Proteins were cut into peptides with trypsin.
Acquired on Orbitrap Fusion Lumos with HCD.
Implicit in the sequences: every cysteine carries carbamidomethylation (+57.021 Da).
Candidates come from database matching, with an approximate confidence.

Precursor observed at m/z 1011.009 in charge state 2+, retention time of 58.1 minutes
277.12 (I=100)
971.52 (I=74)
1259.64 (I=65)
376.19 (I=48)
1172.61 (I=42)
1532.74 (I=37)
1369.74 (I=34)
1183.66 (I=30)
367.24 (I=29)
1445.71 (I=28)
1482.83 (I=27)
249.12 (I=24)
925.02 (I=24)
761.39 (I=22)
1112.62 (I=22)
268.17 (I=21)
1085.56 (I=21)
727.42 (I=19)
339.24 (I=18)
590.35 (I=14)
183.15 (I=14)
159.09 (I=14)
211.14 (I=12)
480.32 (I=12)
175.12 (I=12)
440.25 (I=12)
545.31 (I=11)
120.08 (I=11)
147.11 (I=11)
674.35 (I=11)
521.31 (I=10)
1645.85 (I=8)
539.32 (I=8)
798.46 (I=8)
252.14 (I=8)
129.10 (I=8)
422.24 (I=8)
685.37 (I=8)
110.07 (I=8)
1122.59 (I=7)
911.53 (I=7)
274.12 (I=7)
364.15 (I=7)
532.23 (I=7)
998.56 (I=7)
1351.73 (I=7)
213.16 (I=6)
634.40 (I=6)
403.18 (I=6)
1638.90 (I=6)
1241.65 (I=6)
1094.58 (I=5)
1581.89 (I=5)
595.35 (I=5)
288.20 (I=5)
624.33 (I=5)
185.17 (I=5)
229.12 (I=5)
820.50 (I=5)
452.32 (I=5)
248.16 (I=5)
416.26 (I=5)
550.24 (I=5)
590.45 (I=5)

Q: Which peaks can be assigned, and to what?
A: 120.08 immonium F | 159.09 immonium W | 175.12 y1 | 183.15 int. PL-CO | 185.17 int. VI-CO | 211.14 int. PL | 213.16 int. VI | 229.12 int. EV | 249.12 a2 | 274.12 int. SW | 277.12 b2 | 288.20 y2 | 376.19 b3 | 416.26 y3 | 545.31 y4 | 674.35 y5 | 761.39 y6 | 971.52 y8 | 1085.56 y9 | 1172.61 y10 | 1259.64 y11 | 1445.71 y12 | 1532.74 y13 | 1645.85 y14

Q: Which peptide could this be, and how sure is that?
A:
- FEVISWSSNPLSEEQIR 0.99

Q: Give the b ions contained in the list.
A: b2 and b3.

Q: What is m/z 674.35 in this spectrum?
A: mz=674.35; ion=y5; description=the last 5 residues (EEQIR), charge 1+